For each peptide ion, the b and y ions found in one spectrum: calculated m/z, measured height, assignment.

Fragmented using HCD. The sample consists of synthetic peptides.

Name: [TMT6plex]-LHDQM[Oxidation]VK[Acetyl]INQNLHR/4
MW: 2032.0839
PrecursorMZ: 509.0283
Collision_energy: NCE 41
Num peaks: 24
156.59 7 y2++
175.12 60 y1
213.13 2 y3++
240.66 20 b2++
261.14 2 y6+++
270.16 1 y4++
298.17 20 b3++
312.18 36 y2
343.25 29 b1
362.20 88 b4++
380.54 2 b7+++
425.26 26 y3
435.72 100 b5++
480.31 20 b2
485.25 19 b6++
539.30 24 y4
570.31 8 b7++
595.34 36 b3
667.36 12 y5
723.40 13 b4
781.41 10 y6
870.43 4 b5
894.49 3 y7
969.50 5 b6

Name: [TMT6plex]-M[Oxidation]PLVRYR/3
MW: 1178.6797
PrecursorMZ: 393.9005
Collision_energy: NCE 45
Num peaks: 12
175.12 100 y1
247.65 2 y3++
297.18 8 y4++
338.18 57 y2
353.72 9 y5++
377.21 35 b1
402.25 55 y6++
494.28 3 y3
587.34 1 b3
593.35 7 y4
706.44 7 y5
803.49 7 y6

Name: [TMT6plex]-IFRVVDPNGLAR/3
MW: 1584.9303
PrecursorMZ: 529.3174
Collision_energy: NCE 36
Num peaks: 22
175.12 14 y1
246.16 1 y2
314.18 3 y6++
323.72 8 b3++
343.25 5 b1
373.25 2 b4++
416.26 3 y4
422.78 4 b5++
480.30 100 b6++
490.32 2 b2
530.30 3 y5
585.85 2 b8++
614.36 13 b9++
622.35 1 y11++
627.36 81 y6
670.90 6 b10++
706.42 5 b11++
742.38 4 y7
841.45 2 y8
940.52 2 y9
959.59 1 b6
1227.70 2 b9

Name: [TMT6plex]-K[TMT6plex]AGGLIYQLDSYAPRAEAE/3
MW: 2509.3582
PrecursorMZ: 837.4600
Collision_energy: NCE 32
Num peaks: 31
148.06 4 y1
219.10 3 y2
294.22 3 b1++
329.74 3 b2++
358.25 3 b3++
386.76 16 b4++
443.30 84 b5++
499.84 100 b6++
575.28 2 y5
581.37 56 b7++
587.43 5 b1
645.40 79 b8++
658.47 2 b2
672.33 24 y6
701.94 15 b9++
715.49 1 b3
743.37 17 y7
759.46 34 b10++
772.51 5 b4
802.97 11 b11++
885.59 15 b5
906.43 10 y8
920.02 5 b13++
993.46 31 y9
998.68 13 b6
1108.49 30 y10
1161.74 5 b7
1221.57 18 y11
1289.80 2 b8
1349.63 8 y12
1512.70 6 y13

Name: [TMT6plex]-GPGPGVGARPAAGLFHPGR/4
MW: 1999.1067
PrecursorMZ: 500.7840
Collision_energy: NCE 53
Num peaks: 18
165.10 3 y3++
175.12 67 y1
232.14 13 y2
287.19 35 b1
329.19 100 y3
384.24 6 b2
441.27 47 b3
466.25 15 y4
489.79 8 b9++
538.32 3 b4
595.34 34 b5
613.32 4 y5
637.86 11 b13++
694.41 15 b6
751.43 8 b7
783.43 3 y7
822.47 7 b8
1022.55 3 y10

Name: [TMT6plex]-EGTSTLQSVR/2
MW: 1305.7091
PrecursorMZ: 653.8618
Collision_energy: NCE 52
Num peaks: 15
175.12 100 y1
274.19 15 y2
359.21 42 b1
361.22 11 y3
416.23 28 b2
489.28 29 y4
517.28 45 b3
602.36 7 y5
604.31 61 b4
703.41 3 y6
705.36 50 b5
790.44 13 y7
818.45 7 b6
946.50 2 b7
948.51 4 y9

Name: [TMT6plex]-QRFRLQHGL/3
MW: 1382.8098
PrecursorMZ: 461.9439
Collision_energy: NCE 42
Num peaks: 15
120.08 36 Imm-F
132.10 91 y1
189.12 45 y2
257.67 27 b2++
326.18 56 y3
358.23 33 b1
409.25 31 b4++
465.80 100 b5++
513.80 9 y8++
514.33 9 b2
529.82 36 b6++
567.32 9 y5
598.35 9 b7++
661.40 18 b3
870.49 22 y7

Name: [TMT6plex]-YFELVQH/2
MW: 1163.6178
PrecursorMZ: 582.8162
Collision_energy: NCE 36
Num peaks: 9
156.08 65 y1
284.14 3 y2
383.20 1 y3
393.23 14 b1
540.30 16 b2
669.34 100 b3
782.43 89 b4
881.50 34 b5
1009.56 8 b6

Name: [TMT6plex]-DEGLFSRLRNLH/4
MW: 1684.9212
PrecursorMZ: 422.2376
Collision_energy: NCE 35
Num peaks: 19
156.08 57 y1
269.16 3 y2
345.20 58 b1
348.20 6 y8+++
385.90 5 y9+++
404.90 5 y10+++
435.25 20 b9+++
448.26 14 y7++
473.26 24 b10+++
474.24 48 b2
510.96 5 b11+++
517.78 3 b7++
521.80 66 y8++
531.26 100 b3
578.34 12 y9++
606.85 11 y10++
644.35 16 b4
652.39 4 y5
671.37 3 y11++

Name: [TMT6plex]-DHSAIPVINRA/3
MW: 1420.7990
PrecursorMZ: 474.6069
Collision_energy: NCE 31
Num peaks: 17
241.63 8 b2++
246.16 1 y2
285.15 35 b3++
320.67 46 b4++
335.21 38 y6++
345.20 5 b1
360.20 4 y3
377.21 5 b5++
473.28 28 y4
482.26 8 b2
569.29 8 b3
572.35 17 y5
640.33 45 b4
669.40 100 y6
753.41 16 b5
782.49 3 y7
853.53 1 y8